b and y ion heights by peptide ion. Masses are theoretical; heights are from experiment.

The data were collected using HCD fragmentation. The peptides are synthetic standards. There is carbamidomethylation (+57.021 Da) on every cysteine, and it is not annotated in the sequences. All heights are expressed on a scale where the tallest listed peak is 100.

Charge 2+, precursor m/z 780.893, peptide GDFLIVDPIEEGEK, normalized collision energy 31
147.113	2	y_1
173.056	2	b_2
276.155	1	y_2
320.124	88	b_3
333.177	9	y_3
401.203	1	y_7²⁺
433.208	44	b_4
462.219	16	y_4
546.292	15	b_5
591.262	15	y_5
645.361	2	b_6
704.346	3	y_6
801.399	100	y_7
916.426	50	y_8
1015.494	83	y_9
1128.578	47	y_10
1241.662	6	y_11

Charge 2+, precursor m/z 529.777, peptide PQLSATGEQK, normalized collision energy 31
147.113	27	y_1
226.119	89	b_2
275.171	14	y_2
339.203	24	b_3
426.235	6	b_4
461.235	12	y_4
481.251	7	y_9²⁺
497.272	7	b_5
562.283	14	y_5
633.320	18	y_6
720.352	58	y_7
784.384	5	b_8
833.436	100	y_8
961.495	17	y_9

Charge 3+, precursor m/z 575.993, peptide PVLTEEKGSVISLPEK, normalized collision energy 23
147.113	5	y_1
187.108	1	y_3²⁺
197.128	57	b_2
276.155	1	y_2
310.213	15	b_3
343.708	4	y_6²⁺
373.208	15	y_3
393.242	2	y_7²⁺
399.224	2	b_7²⁺
411.260	3	b_4
427.735	2	b_8²⁺
465.269	1	y_9²⁺
471.251	4	b_9²⁺
486.292	3	y_4
520.785	8	b_10²⁺
529.316	2	y_10²⁺
540.303	6	b_5
573.324	16	y_5
577.327	7	b_11²⁺
593.838	14	y_11²⁺
620.843	4	b_12²⁺
658.359	6	y_12²⁺
669.345	5	b_6
677.385	1	b_13²⁺
686.408	12	y_6
708.883	30	y_13²⁺
765.425	100	y_14²⁺
785.477	3	y_7
790.432	2	b_15²⁺
797.440	2	b_7
814.959	18	y_15²⁺
872.509	1	y_8
929.530	6	y_9
941.494	1	b_9
1040.562	2	b_10
1057.625	1	y_10

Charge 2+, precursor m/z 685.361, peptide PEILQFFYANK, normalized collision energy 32
147.113	8	y_1
227.103	100	b_2
261.156	17	y_2
332.193	15	y_3
340.187	53	b_3
453.271	8	b_4
495.256	21	y_4
581.329	8	b_5
642.325	19	y_5
728.398	7	b_6
789.393	25	y_6
875.466	4	b_7
917.452	23	y_7
1030.536	29	y_8
1038.530	1	b_8
1143.620	18	y_9
1272.662	11	y_10

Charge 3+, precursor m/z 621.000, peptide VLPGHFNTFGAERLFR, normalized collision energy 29
175.119	4	y_1
213.160	11	b_2
296.190	1	y_4²⁺
424.741	1	y_7²⁺
548.799	3	y_9²⁺
605.820	13	y_10²⁺
679.354	32	y_11²⁺
747.884	11	y_12²⁺
776.394	19	y_13²⁺
824.921	100	y_14²⁺
881.463	1	y_15²⁺

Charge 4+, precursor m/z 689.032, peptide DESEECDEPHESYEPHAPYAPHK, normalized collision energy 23
147.113	1	y_1
245.077	46	b_2
332.109	9	b_3
381.224	2	y_3
461.151	3	b_4
509.267	16	y_9²⁺
573.788	1	y_10²⁺
587.278	8	y_15³⁺
590.194	2	b_5
630.292	3	y_16³⁺
668.634	9	y_17³⁺
698.836	2	y_12²⁺
712.378	8	y_6
721.978	18	y_18³⁺
750.225	2	b_6
763.357	3	y_13²⁺
764.992	31	y_19³⁺
783.415	6	y_7
808.006	19	y_20³⁺
837.017	100	y_21³⁺
868.797	2	b_14²⁺
880.413	6	y_15²⁺
944.934	2	y_16²⁺
1002.448	2	y_17²⁺

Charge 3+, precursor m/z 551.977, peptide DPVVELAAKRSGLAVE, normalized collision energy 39
148.060	100	y_1
213.087	43	b_2
247.129	22	y_2
312.155	60	b_3
411.224	14	b_4
540.266	14	b_5
557.833	5	y_11²⁺
622.354	12	y_12²⁺
653.350	5	b_6
671.888	11	y_13²⁺
704.401	5	b_14²⁺
721.422	8	y_14²⁺
731.405	7	y_7
859.500	6	y_8
930.537	12	y_9
1001.574	18	y_10
1114.658	10	y_11
1243.700	6	y_12

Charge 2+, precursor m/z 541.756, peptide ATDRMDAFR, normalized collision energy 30
173.092	15	b_2
175.119	54	y_1
322.187	5	y_2
393.224	99	y_3
398.200	87	y_6²⁺
444.220	8	b_4
455.714	10	y_7²⁺
506.237	3	y_8²⁺
508.251	15	y_4
639.292	26	y_5
690.288	100	b_6
761.325	35	b_7
908.393	35	b_8

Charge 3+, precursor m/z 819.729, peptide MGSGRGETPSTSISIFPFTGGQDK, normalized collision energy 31
147.113	10	y_1
276.101	3	b_3
425.209	14	y_8²⁺
437.198	3	b_9²⁺
447.220	12	y_4
480.714	3	b_10²⁺
489.224	3	b_5
498.743	7	y_9²⁺
504.241	17	y_5
574.754	9	b_12²⁺
605.289	25	y_6
655.343	3	y_12²⁺
674.812	9	b_14²⁺
675.288	12	b_7
731.354	8	b_15²⁺
749.383	4	y_14²⁺
752.357	19	y_7
776.336	27	b_8
849.410	100	y_8
960.420	8	b_10
996.479	47	y_9
1091.542	4	y_21²⁺
1109.563	12	y_10
1148.500	11	b_12
1196.595	22	y_11
1261.584	5	b_13
1348.616	5	b_14
1461.700	5	b_15
1608.769	3	b_16

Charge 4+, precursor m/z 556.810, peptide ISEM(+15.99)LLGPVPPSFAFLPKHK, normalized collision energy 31
147.113	5	y_1
201.123	2	b_2
255.163	2	y_4²⁺
284.172	6	y_2
423.577	14	y_11³⁺
477.201	10	b_4
488.950	1	y_13³⁺
509.319	10	y_4
537.808	1	y_9²⁺
586.335	16	y_10²⁺
590.285	13	b_5
622.404	1	y_5
634.861	100	y_11²⁺
675.373	1	y_18³⁺
684.395	2	y_12²⁺
703.370	4	b_6
732.922	1	y_13²⁺
760.391	23	b_7
769.472	3	y_6
840.509	3	y_7
857.444	2	b_8
956.512	1	b_9
987.577	1	y_8
1074.609	2	y_9
1171.662	4	y_10
1268.715	2	y_11

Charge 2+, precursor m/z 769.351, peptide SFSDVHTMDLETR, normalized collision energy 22
276.167	44	y_2
437.167	15	b_4
501.737	31	y_8²⁺
518.293	38	y_4
536.235	10	b_5
551.271	26	y_9²⁺
608.785	12	y_10²⁺
633.320	13	y_5
652.301	47	y_11²⁺
673.294	40	b_6
764.361	38	y_6
774.342	12	b_7
865.408	51	y_7
1002.467	100	y_8
1101.536	10	y_9
1262.536	14	b_11

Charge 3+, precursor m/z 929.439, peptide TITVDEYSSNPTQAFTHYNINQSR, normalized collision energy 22
175.119	4	y_1
215.139	90	b_2
316.187	68	b_3
415.255	17	b_4
504.252	7	y_4
516.255	7	y_8²⁺
530.282	21	b_5
566.778	5	y_9²⁺
659.325	17	b_6
822.388	9	b_7
838.911	70	y_14²⁺
894.443	10	y_7
895.932	34	y_15²⁺
909.420	14	b_8
939.448	58	y_16²⁺
982.964	100	y_17²⁺
1031.502	9	y_8
1064.496	75	y_18²⁺
1186.531	65	y_20²⁺
1236.065	19	y_21²⁺
1286.589	44	y_22²⁺
1350.655	6	y_11

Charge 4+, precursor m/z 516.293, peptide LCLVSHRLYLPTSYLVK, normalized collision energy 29
147.113	31	y_1
246.181	15	y_2
261.668	6	y_4²⁺
274.122	35	b_2
359.265	15	y_3
381.543	12	b_9³⁺
387.206	8	b_3
404.234	31	y_7²⁺
419.238	9	b_10³⁺
433.737	8	b_7²⁺
486.274	5	b_4
490.279	22	b_8²⁺
522.329	17	y_4
571.811	84	b_9²⁺
573.307	5	b_5
609.361	41	y_5
628.353	100	b_10²⁺
650.361	9	y_16³⁺
710.408	22	y_6
727.403	4	b_12²⁺
788.946	7	y_13²⁺
807.461	35	y_7
838.480	6	y_14²⁺
1142.614	4	b_9

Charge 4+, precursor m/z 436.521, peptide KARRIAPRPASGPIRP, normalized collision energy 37
116.071	94	y_1
241.658	38	y_4²⁺
256.674	32	b_4²⁺
385.256	58	y_3
421.258	100	b_12³⁺
453.609	50	b_13³⁺
482.309	85	y_4
491.304	64	b_14³⁺
539.330	74	y_5
559.825	38	y_11²⁺
616.367	49	y_12²⁺
626.362	77	y_6
631.384	49	b_12²⁺
697.399	58	y_7
794.452	53	y_8